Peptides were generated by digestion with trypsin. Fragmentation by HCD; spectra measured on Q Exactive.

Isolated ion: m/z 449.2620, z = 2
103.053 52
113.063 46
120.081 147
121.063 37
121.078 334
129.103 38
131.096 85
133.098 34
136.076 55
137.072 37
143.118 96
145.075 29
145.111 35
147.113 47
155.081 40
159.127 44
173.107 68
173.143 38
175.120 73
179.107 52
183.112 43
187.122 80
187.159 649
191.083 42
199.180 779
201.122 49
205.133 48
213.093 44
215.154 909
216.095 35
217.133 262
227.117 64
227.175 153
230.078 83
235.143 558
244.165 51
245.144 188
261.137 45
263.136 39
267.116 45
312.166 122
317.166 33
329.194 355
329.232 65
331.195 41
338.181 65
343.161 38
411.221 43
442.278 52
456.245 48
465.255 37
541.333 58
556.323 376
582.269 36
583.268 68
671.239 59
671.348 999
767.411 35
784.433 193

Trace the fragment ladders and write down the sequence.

The precursor at m/z 449.2620, charge 2+, has a neutral mass of 896.509 Da.

With water plus a proton (19.018) as the starting point, the y ladder from the C-terminus reads:
y1 175.120: +156.102 = R
y3 329.194: +154.074 = a gap (could be G + P, in either order)
y4 442.278: +113.084 = L/I
y5 556.323: +114.045 = N
y6 671.348: +115.025 = D
y7 784.433: +113.085 = L/I
Last y -> MH+ (whole peptide): 113.08 = L/I

Start at 1.007 (a proton) and follow the b series from the N-terminus:
b2 227.175: +226.168 = perhaps L/I + L/I
b4 456.245: +229.070 = a gap (could be D + N, in either order)

Sequence with mass gaps: LLDNL[154.074]R. Any L could be I.

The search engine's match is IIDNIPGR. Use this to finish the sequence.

154.074 Da is PG, whose residues add up to 154.074.
Calculated mass 896.508 Da; observed 896.509 Da.

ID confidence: 99%
Peaks accounted for:
y1	175.120
a2	199.180
b2	227.175
y3-NH3	312.166
y3	329.194
int. IDN	343.161
y4	442.278
b4	456.245
y5	556.323
y6	671.348
y7-NH3	767.411
y7	784.433